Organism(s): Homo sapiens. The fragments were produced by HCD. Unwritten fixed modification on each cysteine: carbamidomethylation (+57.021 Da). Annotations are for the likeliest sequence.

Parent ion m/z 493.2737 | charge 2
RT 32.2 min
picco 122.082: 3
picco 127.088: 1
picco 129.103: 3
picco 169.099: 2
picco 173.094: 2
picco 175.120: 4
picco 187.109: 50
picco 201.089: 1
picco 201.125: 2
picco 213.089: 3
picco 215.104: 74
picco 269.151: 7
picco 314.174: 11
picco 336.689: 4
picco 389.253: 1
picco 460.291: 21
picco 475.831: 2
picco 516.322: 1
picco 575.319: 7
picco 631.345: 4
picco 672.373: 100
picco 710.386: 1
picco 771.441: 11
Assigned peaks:
  175.120 y(1)+
  389.253 y(3)+
  460.291 y(4)+
  575.319 y(5)+
  672.373 y(6)+
  336.689 y(6)++
  771.441 y(7)+
  215.104 b(2)+
  314.174 b(3)+
  187.109 a(2)+
  173.094 int. AT
  213.089 int. PN(+0.98)
Assignment: DVVPN(+0.98)ATIR (very strong)
Formula: C42H72N12O15
Calculated monoisotopic mass: 984.5240 Da
Explained intensity: 91%